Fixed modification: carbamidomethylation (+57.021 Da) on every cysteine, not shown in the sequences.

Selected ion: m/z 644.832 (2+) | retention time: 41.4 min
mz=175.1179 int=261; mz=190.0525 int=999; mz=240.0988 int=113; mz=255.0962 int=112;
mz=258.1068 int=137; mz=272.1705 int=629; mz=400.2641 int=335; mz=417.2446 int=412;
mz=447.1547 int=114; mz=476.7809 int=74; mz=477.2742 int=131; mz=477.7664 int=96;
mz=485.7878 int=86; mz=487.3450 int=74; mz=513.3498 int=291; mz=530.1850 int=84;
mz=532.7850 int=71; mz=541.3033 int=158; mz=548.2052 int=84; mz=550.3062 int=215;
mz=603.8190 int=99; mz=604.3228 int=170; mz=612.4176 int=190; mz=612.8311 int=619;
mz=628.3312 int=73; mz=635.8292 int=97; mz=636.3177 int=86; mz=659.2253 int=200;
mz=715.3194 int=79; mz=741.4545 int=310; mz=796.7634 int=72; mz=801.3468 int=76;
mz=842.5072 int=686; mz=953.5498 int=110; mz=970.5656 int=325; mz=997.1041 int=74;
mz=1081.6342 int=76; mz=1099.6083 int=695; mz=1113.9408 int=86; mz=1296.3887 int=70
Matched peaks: 175.1179: y1 +R; 272.1705: y2 +P; 400.2641: y3 +K; 513.3498: y4 +L; 612.4176: y5 +V; 741.4545: y6 +E; 842.5072: y7 +T; 970.5656: y8 +Q; 485.7878: y8^2+; 1099.6083: y9 +E; 550.3062: y9^2+; 190.0525: b1 +[Acetyl]-M[Oxidation]; 447.1547: b3 +EQ; 548.2052: b4 +T; 953.5498: y8-NH3; 476.7809: y8-H2O^2+; 477.2742: y8-NH3^2+; 541.3033: y9-H2O^2+; 255.0962: b2-CH4SO; 530.1850: b4-H2O; 659.2253: b5-H2O; 612.8311: precursor-CH4SO^2+; 635.8292: precursor-H2O^2+; 636.3177: precursor-NH3^2+; 240.0988: internal-EQ-H2O; 258.1068: internal-EQ
Interpretation: [Acetyl]-M[Oxidation]EQTEVLKPR
Posterior probability: 0.99
Modified residues: acetylation on the N-terminus and oxidation on M1; Elemental formula: C54H93N15O19S; Matched intensity: 82%; Protein's organism: Homo sapiens; Precursor neutral mass: 1287.649 Da

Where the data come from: Source species: Homo sapiens. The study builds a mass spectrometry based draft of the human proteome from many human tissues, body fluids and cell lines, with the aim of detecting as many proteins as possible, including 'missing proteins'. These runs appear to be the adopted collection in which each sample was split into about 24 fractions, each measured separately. Digestion of the proteins employed trypsin. Frag. method: HCD.